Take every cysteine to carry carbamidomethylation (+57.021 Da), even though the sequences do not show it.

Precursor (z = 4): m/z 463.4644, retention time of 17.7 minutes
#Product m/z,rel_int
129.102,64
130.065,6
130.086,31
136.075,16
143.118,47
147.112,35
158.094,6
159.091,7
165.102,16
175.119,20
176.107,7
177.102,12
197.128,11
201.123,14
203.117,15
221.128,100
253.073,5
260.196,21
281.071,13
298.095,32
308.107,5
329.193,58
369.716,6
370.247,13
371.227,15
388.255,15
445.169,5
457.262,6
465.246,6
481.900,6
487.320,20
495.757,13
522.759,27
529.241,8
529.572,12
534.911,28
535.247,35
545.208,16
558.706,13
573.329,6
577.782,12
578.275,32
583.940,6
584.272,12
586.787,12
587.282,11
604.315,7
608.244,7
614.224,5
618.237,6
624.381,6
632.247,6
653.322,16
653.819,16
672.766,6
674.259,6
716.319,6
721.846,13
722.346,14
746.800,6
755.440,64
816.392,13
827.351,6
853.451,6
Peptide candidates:
#1 TFCHWEHDNHVQLK | 99%
Explained intensity: 44% | Bonds covered: 12 of 13 | Organism: Homo sapiens | Neutral mass: 1849.828 Da
Explained peaks:
147.112: y(1)
260.196: y(2)
388.255: y(3)
487.320: y(4)
624.381: y(5)
369.716: y(6)(2+)
853.451: y(7)
495.757: y(8)(2+)
653.322: y(10)(2+)
721.846: y(11)(2+)
534.911: y(12)(3+)
583.940: y(13)(3+)
129.102: y(1)-18
130.086: y(1)-17
370.247: y(3)-18
371.227: y(3)-17
221.128: a(2)
159.091: immonium W
535.247: y(12)(3+) isotope
653.819: y(10)(2+) isotope
722.346: y(11)(2+) isotope

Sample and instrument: The biological material was derived from Homo sapiens. Conditions of this sample: material: extracellular vesicles from monocyte-derived macrophages. The enzyme used for digestion was trypsin. Ions fragmented via HCD.